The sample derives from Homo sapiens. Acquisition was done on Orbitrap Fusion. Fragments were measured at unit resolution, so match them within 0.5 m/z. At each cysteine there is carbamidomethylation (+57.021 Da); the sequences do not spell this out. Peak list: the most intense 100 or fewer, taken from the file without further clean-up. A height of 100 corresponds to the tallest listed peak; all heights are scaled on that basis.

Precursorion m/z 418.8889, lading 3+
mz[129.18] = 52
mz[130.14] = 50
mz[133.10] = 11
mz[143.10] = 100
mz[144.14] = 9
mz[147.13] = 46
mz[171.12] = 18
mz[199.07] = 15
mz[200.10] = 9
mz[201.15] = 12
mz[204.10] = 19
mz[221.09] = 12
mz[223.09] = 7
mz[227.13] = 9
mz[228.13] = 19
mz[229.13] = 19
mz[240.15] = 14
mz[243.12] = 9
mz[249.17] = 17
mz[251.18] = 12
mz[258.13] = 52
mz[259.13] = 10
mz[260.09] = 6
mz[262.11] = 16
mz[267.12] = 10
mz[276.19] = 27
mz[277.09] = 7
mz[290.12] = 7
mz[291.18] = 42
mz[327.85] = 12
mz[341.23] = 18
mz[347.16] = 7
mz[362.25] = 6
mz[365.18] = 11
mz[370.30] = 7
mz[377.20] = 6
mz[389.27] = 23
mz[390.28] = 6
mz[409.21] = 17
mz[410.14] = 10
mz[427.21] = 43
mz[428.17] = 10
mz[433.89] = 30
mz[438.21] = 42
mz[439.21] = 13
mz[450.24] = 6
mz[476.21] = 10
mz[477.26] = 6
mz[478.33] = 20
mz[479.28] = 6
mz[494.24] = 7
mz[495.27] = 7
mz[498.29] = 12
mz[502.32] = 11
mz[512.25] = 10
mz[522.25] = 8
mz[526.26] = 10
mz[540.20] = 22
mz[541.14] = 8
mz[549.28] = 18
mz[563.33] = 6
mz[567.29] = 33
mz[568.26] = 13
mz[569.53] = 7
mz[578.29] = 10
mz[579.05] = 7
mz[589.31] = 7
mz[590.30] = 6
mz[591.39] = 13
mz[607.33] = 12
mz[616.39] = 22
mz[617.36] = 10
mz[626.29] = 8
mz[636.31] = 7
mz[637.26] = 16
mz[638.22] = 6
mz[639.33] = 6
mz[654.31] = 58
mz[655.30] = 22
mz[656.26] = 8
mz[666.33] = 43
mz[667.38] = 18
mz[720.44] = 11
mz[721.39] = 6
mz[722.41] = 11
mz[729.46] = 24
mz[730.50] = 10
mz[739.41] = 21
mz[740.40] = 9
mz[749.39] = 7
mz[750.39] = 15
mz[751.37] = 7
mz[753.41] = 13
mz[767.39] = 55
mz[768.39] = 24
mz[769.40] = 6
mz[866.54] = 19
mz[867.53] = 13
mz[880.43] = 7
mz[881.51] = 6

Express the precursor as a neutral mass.
That works out to 1253.645 Da: (m/z − 1.00728) × 3.

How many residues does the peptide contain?
10 residues in total.

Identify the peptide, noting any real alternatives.
  VCEHLNLLEK (fairly high, 90%)
  EKT(+79.97)LKWLEK (very low, 5%)
Another sequence also explains some of the peaks.

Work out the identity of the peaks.
y1 = 147.13 | y2 = 276.19 | y3 = 389.27 | y4 = 502.32 | y5 = 616.39 | y6 = 729.46 | y6^2 = 365.18 | y8^2 = 498.29 | y9^2 = 578.29 | b4 = 526.26 | b5 = 639.33 | b6 = 753.41 | b6^2 = 377.20 | y1-H2O = 129.18 | y2-H2O = 258.13 | y7^2 or b7^2 = 433.89 | y7 or b7 = 866.54 | y3+i = 390.28 | y5+i = 617.36 | y6+i = 730.50

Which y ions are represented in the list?
y1, y2, y3, y4, y5, y6, y8 and y9.

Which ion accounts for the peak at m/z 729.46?
m/z: 729.46 | Ion: y6 | Description: the last 6 residues (LNLLEK), charge 1+

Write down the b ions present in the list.
b4, b5 and b6.